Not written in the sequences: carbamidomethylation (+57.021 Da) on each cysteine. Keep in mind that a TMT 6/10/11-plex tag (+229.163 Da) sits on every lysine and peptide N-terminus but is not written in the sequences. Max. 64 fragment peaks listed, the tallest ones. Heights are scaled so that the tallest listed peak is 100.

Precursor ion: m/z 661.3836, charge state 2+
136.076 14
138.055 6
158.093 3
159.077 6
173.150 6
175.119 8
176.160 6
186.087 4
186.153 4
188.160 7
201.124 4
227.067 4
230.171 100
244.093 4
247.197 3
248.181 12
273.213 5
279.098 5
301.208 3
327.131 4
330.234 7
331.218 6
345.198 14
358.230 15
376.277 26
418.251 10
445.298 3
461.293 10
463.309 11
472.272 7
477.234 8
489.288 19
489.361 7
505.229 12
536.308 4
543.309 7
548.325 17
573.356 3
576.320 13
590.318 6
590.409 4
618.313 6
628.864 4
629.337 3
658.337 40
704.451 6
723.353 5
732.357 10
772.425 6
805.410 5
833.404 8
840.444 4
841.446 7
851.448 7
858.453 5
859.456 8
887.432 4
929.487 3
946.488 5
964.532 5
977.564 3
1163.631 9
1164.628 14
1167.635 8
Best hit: DCINTIK (99%)
Modified residues: only the fixed ones
Formula: C51[13C]8H102N12[15N]2O17S
Explained intensity: 41%
Backbone bonds with an ion: 6 of 6
Precursor neutral mass: 1320.753 Da
Order not fixed by the main ion series: none
What each peak is: tag ion (230.171) | b1+ (345.198) | y1+ (376.277) | a2+ (477.234) | y6++ (489.288) | y2+ (489.361) | b2+ (505.229) | a3+ (590.318) | y3+ (590.409) | b3+ (618.313) | y4+ (704.451) | b4+ (732.357) | a5+ (805.410) | b5+ (833.404) | b6+ (946.488) | y6+ (977.564)

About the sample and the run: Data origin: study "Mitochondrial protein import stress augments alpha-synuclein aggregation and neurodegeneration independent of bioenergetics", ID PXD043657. Biological source: Mus musculus. Recorded for this sample: material: spinal cord, Triton X-100 insoluble fraction; extract: 0.5% Triton X-100 insoluble fraction. The enzyme used for digestion was trypsin. Instrument of acquisition: Orbitrap Fusion Lumos.